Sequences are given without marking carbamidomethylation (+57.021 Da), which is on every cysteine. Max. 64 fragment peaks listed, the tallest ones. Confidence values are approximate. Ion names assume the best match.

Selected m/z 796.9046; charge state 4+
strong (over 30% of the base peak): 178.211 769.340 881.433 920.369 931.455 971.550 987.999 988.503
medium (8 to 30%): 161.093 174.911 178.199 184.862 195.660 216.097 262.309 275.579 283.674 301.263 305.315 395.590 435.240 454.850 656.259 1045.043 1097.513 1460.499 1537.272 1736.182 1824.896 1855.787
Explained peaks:
971.550,y_8
931.455,y_18^2
987.999,y_19^2 +I
656.259,b_6
769.340,b_7 +L
1097.513,b_10 +LSQ
216.097,int(SGA)
988.503,y_19^2 13C
What it could be:
#1 RDPGDDLLSQIITASESGATGEPLTDRELK [0.60]

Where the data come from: The sample material stems from Mycolicibacterium smegmatis. Conditions of this sample: material: cells; genotype: wild type (untagged); time: stationary phase (24 h); medium: Middlebrook 7H9 with 0.2% glycerol and 0.05% Tween 80; extract: anti-FLAG immunoprecipitation eluate. Proteins were digested with trypsin. MS/MS on Orbitrap Fusion Lumos, fragmentation by HCD.